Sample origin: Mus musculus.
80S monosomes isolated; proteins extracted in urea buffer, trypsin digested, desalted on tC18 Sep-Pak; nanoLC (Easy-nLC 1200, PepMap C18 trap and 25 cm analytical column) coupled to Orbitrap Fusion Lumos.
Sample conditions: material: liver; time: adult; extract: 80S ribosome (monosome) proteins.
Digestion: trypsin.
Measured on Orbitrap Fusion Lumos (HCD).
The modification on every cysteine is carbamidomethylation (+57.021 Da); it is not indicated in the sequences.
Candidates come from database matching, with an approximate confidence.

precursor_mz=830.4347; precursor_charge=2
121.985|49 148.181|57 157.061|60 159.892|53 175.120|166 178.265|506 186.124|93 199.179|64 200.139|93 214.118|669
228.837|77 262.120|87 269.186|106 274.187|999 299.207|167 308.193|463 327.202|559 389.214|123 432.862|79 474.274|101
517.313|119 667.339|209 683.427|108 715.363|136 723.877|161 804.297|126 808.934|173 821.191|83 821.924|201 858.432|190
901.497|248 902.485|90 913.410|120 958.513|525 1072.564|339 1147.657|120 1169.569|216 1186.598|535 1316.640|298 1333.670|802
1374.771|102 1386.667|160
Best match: (carb)-GIIFNNGPTWKDVR, probability 0.85 or other, probability 0.15
Mods: carbamylation on the N-terminus | Elemental formula: C75H114N22O21 | Mass error: +1.2 ppm | Explained intensity: 72% | Bond coverage: 10 of 13 | Protein match: Cytochrome P450 2E1 (Cyp2e1, Q05421) | Position in protein: 113-126 | Measured neutral mass: 1658.855 Da
Peak labels:
- y1, 175.120
- y2, 274.187
- y3, 389.214
- y4, 517.313
- y7, 901.497
- y8, 958.513
- y9, 1072.564
- y10, 1186.598
- y11, 1333.670
- y11 2+, 667.339
- y12 2+, 723.877
- b2, 214.118
- b3, 327.202
- b4, 474.274
- b12, 1386.667
- y10-NH3, 1169.569
- y11-NH3, 1316.640
- y12-NH3 2+, 715.363
- a2, 186.124
- a3, 299.207
- precursor-NH3 2+, 821.924
- internal-FN, 262.120